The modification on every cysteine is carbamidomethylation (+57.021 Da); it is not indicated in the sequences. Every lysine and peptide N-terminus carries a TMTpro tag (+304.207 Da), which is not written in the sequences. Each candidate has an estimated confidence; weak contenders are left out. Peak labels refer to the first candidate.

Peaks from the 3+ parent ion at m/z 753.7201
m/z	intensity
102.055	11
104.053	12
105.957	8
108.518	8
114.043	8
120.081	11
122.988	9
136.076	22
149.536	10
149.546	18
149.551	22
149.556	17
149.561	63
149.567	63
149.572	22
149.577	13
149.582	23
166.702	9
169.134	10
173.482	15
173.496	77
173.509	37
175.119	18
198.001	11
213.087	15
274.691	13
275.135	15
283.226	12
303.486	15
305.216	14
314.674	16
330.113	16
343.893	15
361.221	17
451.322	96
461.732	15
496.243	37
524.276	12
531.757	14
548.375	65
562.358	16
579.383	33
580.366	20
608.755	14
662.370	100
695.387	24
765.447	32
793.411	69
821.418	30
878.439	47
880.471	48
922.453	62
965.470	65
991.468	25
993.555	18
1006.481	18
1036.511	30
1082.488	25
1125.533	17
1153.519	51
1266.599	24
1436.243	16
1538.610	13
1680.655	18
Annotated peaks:
* 102.055 = immonium E
* 104.053 = immonium M
* 305.216 = cleaved tag
* 451.322 = y1
* 562.358 = y2-17
* 579.383 = y2
* 662.370 = b3
* 765.447 = y4
* 793.411 = b4
* 880.471 = y5
* 922.453 = b5
* 993.555 = y6
* 1082.488 = b6
* 1125.533 = a7
* 1153.519 = b7
* 1266.599 = b8
Candidate peptides:
1) ELDMECALLDGEQK (confidence 0.99)
Molecular formula: C83[13C]14H161N19[15N]4O33S2; Theoretical neutral mass: 2258.1420 Da; Cleavages seen: 10 of 13; Species: Mus musculus; Precursor neutral mass: 2258.138 Da; Order not shown by the fragments: E1-D3, G11-E12

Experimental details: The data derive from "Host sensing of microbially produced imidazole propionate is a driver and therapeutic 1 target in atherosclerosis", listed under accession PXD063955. Sampled organism(s): Mus musculus. Digested with trypsin. Instrument used: Orbitrap Fusion. Fragmentation used: HCD.